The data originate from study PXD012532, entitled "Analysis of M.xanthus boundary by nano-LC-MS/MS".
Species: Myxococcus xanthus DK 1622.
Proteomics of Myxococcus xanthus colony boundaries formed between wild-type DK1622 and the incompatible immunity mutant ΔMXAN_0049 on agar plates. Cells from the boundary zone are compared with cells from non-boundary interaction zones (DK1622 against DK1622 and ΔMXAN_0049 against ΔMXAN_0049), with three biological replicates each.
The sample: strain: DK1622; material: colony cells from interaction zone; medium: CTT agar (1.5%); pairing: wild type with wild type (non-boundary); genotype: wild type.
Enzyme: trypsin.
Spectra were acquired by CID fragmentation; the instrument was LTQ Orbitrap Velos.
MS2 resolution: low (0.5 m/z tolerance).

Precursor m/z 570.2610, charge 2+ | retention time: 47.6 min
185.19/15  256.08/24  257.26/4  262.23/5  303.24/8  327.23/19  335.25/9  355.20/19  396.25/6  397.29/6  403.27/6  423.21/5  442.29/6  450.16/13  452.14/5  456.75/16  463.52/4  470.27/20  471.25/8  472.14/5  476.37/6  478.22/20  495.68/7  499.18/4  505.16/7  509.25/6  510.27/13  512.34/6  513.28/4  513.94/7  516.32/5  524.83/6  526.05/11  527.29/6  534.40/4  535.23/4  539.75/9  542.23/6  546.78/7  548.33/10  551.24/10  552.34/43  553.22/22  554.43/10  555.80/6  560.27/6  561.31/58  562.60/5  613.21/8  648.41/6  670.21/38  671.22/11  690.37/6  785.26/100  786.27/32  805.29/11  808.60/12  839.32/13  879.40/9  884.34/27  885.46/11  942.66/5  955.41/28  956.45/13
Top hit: LAAVDGYDC(+57.02)R
Certainty: secure, 99%
Elemental formula: C47H74N14O17S
Precursor error: -0.2 ppm
Intensity explained: 61%
Protein: Malate dehydrogenase (mdh, Q6ZZC6)
Peak labels:
| m/z | ion |
|---|---|
| 185.19 | b2 |
| 256.08 | b3 |
| 327.23 | a4 |
| 335.25 | y2 |
| 355.20 | b4 |
| 442.29 | a5 |
| 450.16 | y3 |
| 452.14 | b5-H2O |
| 470.27 | b5 |
| 471.25 | b5 isotope |
| 478.22 | y8++ |
| 509.25 | b6-H2O |
| 527.29 | b6 |
| 561.31 | p-H2O++ |
| 613.21 | y4 |
| 670.21 | y5 |
| 671.22 | y5 isotope |
| 690.37 | b7 |
| 785.26 | y6 |
| 786.27 | y6 isotope |
| 805.29 | b8 |
| 884.34 | y7 |
| 885.46 | y7 isotope |
| 955.41 | y8 |
| 956.45 | y8 isotope |